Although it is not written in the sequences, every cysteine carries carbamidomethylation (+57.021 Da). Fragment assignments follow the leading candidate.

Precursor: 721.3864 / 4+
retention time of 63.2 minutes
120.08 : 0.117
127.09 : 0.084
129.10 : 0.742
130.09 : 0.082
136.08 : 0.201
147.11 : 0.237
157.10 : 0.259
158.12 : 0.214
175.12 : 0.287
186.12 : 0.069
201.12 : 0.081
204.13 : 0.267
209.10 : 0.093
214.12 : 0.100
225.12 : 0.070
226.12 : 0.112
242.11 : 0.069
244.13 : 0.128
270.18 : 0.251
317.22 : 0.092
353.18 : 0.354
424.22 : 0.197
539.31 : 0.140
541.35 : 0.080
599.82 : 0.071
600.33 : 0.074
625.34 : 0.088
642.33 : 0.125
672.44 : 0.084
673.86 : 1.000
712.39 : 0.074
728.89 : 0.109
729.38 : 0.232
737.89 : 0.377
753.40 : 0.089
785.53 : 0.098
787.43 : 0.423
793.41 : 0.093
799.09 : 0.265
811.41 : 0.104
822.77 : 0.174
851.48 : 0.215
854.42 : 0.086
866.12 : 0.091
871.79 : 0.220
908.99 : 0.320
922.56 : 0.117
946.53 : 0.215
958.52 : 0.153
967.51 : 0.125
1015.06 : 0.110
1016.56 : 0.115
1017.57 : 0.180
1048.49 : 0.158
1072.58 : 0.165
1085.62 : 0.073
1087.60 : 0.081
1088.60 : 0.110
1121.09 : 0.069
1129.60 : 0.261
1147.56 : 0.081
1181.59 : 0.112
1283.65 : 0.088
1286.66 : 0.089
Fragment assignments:
y12++ 673.86
a1 129.10
y14++ 787.43
y13++ 737.89
y16++ 908.99
y1 175.12
y21+++ 799.09
y20++ 1129.60
b1 157.10
b2 270.18
y13-NH3++ 729.38
y23+++ 871.79
y15++ 851.48
immonium Y 136.08
y22+++ 822.77
y19++ 1072.58
y17++ 958.52
y9++ 539.31
int. DK 244.13
b8 967.51
immonium F 120.08
b10 1181.59
int. QP 226.12
y18++ 1015.06
y13-H2O++ 728.89
int. VN 214.12
int. AH 209.10
y20+++ 753.40
b5 625.34
b7 854.42
int. VT 201.12
int. VN-CO 186.12
y20-NH3++ 1121.09
What it could be:
- (carb)-ILFAHNDLVDKVQPGDRVNVTGIYR (99%)
PTMs: carbamylation on the N-terminus | Chemical formula: C128H204N38O38 | Calculated mass: 2881.5199 Da | Explained intensity: 65% | Cleavages seen: 15 of 24 | Observed mass: 2881.516 Da

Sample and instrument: The specimen is from Homo sapiens. Conditions of this sample: clinical group: histologically normal; time: adult; material: natural killer cells; extract: basic reversed-phase peptide fractionation; method: basic reversed-phase fractionation, LTQ Orbitrap Elite; fraction: 28. Which fragmentation method? HCD.